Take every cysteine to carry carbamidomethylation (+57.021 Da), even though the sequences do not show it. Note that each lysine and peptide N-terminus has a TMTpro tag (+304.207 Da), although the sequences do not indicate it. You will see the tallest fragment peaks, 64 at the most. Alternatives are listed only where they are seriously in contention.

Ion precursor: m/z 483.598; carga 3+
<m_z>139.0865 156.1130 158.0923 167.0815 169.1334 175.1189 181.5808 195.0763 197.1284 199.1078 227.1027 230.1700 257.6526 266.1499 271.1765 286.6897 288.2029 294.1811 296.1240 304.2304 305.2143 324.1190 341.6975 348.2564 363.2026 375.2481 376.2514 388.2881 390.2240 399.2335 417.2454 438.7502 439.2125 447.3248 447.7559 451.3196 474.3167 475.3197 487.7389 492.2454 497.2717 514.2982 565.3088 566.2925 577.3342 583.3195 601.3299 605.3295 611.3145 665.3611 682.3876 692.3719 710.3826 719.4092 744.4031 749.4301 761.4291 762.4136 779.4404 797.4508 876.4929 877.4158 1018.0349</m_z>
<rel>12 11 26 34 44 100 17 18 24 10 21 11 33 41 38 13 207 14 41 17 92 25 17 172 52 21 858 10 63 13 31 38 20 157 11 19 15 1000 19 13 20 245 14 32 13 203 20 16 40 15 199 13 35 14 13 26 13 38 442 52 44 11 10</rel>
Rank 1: AVPPVS(+79.97)PELR
Probability: 99%
Runners-up: n/a
Mods: phosphorylation on S6
Molecular formula: C56[13C]7H107N14[15N]2O20P
Share of listed intensity explained: 85%
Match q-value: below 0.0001
Protein: Chromosome alignment-maintaining phosphoprotein 1 (CHAMP1, Q96JM3)
Species: Homo sapiens
Residues the ladder does not order: P4-S6
Ions assigned:
175.1189  y1
288.2029  y2
417.2454  y3
514.2982  y4
257.6526  y4(2+)
877.4158  y7
439.2125  y7(2+)
487.7389  y8(2+)
376.2514  b1
475.3197  b2
158.0923  y1-17
271.1765  y2-17
399.2335  y3-18
497.2717  y4-17
583.3195  y5-98
682.3876  y6-98
341.6975  y6-98(2+)
779.4404  y7-98
390.2240  y7-98(2+)
876.4929  y8-98
438.7502  y8-98(2+)
348.2564  a1
447.3248  a2
169.1334  internal VP-28
197.1284  internal VP
199.1078  internal PE-28
227.1027  internal PE
294.1811  internal VPP
305.2143  tag ion

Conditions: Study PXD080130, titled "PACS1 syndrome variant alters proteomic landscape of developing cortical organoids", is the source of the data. This one is from Homo sapiens. Enzyme used for proteolysis: trypsin. The mass spectrometer used was Orbitrap Fusion Lumos, with HCD as the fragmentation method.